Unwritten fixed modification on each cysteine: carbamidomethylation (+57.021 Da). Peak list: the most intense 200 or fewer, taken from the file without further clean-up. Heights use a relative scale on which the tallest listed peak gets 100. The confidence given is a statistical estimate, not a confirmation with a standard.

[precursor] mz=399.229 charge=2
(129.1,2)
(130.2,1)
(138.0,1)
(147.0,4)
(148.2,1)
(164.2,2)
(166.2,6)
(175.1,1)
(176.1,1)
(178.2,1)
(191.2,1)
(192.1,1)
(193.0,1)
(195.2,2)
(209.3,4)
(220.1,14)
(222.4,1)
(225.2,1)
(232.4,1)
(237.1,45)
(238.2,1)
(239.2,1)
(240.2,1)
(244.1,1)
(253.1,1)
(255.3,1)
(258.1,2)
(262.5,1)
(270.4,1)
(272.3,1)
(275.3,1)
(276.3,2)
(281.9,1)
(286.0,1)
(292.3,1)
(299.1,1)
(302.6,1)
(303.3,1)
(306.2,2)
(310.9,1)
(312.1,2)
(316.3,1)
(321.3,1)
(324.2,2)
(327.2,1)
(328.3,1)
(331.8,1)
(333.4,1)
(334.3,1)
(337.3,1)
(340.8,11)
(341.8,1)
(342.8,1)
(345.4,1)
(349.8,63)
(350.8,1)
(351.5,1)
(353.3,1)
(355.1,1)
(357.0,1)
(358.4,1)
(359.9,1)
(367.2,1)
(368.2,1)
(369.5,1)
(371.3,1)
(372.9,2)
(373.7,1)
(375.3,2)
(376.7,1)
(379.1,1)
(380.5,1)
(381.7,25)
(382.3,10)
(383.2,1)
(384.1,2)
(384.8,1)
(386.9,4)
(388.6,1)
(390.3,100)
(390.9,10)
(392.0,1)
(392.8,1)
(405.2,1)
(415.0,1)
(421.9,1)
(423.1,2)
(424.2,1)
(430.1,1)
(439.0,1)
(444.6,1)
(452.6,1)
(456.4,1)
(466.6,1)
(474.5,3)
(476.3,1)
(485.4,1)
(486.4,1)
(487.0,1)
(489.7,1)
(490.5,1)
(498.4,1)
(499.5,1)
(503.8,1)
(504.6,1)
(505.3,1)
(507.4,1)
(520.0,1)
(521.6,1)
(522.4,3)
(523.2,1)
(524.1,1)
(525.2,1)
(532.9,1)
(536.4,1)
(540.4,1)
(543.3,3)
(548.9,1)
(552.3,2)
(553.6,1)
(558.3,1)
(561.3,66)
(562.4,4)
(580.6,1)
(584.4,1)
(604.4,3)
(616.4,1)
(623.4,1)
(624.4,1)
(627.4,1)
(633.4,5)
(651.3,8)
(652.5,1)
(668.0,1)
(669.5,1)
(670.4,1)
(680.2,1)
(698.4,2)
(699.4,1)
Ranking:
  VHSVVEK (99%)
Modifications: none | Monoisotopic mass: 796.4443 Da | Matched intensity: 72% | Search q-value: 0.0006 | Residues the ladder does not order: none
Ion assignments:
- y1-H2O+, 129.1
- y1+, 147.0
- a2+, 209.3
- b2-NH3+, 220.1
- b2+, 237.1
- y6-H2O++, 340.8
- y6++, 349.8
- parent-H2O++, 390.3
- y4+, 474.5
- b5+, 522.4
- b5+ 13C, 523.2
- y5-H2O+, 543.3
- y5+, 561.3
- y5+ 13C, 562.4
- b6-H2O+, 633.4
- b6+, 651.3
- b6+ 13C, 652.5
- y6+, 698.4
- y6+ 13C, 699.4

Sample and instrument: This one is from Oryza sativa. Sample conditions: material: undifferentiated cultured cells; extract: tryptic digest. The sample was digested using trypsin. The mass spectrometer was LTQ Orbitrap. Low-resolution MS/MS; allow 0.5 m/z on fragment masses.